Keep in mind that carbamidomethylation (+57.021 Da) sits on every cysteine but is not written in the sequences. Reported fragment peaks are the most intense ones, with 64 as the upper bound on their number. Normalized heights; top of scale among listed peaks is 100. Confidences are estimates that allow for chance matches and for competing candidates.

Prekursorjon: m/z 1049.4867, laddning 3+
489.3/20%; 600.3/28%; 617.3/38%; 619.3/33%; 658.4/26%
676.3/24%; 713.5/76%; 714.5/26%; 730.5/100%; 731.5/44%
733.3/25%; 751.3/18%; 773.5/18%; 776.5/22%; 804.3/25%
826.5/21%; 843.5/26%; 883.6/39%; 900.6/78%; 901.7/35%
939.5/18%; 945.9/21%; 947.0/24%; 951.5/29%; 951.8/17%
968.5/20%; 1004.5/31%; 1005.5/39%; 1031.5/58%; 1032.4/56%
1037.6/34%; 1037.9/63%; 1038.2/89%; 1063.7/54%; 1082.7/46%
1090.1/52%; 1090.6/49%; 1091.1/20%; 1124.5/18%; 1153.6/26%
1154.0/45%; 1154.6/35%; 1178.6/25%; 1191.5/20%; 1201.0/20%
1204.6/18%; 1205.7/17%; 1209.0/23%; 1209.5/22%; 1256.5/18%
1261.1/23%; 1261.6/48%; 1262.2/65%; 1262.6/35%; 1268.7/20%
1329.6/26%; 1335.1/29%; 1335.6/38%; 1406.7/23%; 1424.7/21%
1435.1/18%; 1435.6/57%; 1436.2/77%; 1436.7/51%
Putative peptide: none found
Precursor neutral mass: 3145.438 Da

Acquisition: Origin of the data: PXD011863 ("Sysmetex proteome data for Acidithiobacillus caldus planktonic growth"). This sample is of Acidithiobacillus caldus origin. The sample: material: planktonic cells. Peptides were produced with trypsin as the protease. Data were collected on LTQ Orbitrap Elite. Expect fragment mass errors of up to 0.5 m/z.